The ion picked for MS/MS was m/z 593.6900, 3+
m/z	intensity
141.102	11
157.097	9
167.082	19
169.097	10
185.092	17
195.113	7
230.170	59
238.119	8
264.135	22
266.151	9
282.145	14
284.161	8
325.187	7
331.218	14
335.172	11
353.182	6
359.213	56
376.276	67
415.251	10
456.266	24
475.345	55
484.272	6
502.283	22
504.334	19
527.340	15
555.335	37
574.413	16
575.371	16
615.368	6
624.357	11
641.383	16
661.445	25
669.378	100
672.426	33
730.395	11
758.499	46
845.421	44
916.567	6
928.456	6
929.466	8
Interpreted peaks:
141.10  internal AP-CO
157.10  internal PS-CO
167.08  internal PS-H2O
169.10  internal AP
185.09  internal PS
195.11  internal PP
230.17  tag ion
264.14  internal PPS-H2O
266.15  internal PSV-H2O
282.15  internal PPS
284.16  internal PSV
331.22  a_1
353.18  internal PPSA
359.21  b_1
376.28  y_1
456.27  b_2
475.35  y_2
527.34  a_3
555.34  b_3
574.41  y_3
641.38  a_4
661.45  y_4
669.38  b_4
758.50  y_5
916.57  y_7
Match: (+229.16)-EPVNPPSAPSVVK(+229.16) [firm]
Elemental formula: C75[13C]8H137N17[15N]2O23
Calculated monoisotopic mass: 1778.0344 Da
Mass error: +7.7 ppm
Matched intensity: 75%
Taxon: Mus musculus
Observed mass: 1778.048 Da

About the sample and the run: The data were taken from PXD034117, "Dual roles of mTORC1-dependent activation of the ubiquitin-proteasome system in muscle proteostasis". Origin (species): Mus musculus. Sample conditions: material: skeletal muscle. Peptides were produced with trypsin as the protease. Instrument: Q Exactive HF.